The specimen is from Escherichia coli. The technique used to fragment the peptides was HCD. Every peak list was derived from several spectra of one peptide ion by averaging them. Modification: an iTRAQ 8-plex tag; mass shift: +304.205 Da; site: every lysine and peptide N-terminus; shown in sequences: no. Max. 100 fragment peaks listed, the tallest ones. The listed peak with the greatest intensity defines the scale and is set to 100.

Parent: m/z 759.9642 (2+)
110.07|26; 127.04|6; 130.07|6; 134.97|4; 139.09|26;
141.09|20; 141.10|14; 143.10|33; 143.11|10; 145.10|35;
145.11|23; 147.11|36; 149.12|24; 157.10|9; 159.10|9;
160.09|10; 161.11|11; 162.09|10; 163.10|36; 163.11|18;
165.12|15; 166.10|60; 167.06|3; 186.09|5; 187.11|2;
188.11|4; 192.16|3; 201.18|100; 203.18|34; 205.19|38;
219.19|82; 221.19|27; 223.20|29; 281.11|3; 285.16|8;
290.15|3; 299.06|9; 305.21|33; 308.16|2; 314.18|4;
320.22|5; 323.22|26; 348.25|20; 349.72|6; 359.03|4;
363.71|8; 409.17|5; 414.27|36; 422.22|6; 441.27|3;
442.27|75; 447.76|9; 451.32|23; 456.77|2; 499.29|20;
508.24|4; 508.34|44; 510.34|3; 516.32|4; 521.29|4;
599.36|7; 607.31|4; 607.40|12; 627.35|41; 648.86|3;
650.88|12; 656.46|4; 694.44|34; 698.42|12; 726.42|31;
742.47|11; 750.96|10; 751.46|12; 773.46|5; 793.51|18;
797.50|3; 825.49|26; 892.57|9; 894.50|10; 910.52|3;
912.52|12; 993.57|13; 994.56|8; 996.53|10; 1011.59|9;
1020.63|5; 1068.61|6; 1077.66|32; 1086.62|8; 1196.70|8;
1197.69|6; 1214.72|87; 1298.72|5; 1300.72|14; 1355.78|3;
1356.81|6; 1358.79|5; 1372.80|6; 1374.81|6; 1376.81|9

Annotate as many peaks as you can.
110.07 Imm-H, 285.16 internal-GQV, 305.21 intact tag, 363.71 b4++, 414.27 a1, 442.27 b1, 447.76 b6-H2O++, 451.32 y1, 456.77 b6++, 499.29 b2, 508.34 y2, 599.36 a3, 607.40 y3, 627.35 b3, 694.44 y4, 698.42 a4, 726.42 b4, 750.96 p-H2O++, 751.46 p-NH3++, 793.51 y5, 797.50 a5, 825.49 b5, 892.57 y6, 894.50 b6-H2O, 912.52 b6, 993.57 b7-H2O, 994.56 b7-NH3, 1011.59 b7, 1020.63 y7, 1068.61 b8, 1077.66 y8

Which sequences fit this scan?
{"HGQVVSVGK": "99%"}

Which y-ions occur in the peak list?
y1, y2, y3, y4, y5, y6, y7 and y8.

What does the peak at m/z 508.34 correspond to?
The peak at m/z 508.34 is the ion y2, which here means the last 2 residues (GK), charge 1+.

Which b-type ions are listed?
b1, b2, b3, b4, b5, b6, b7 and b8.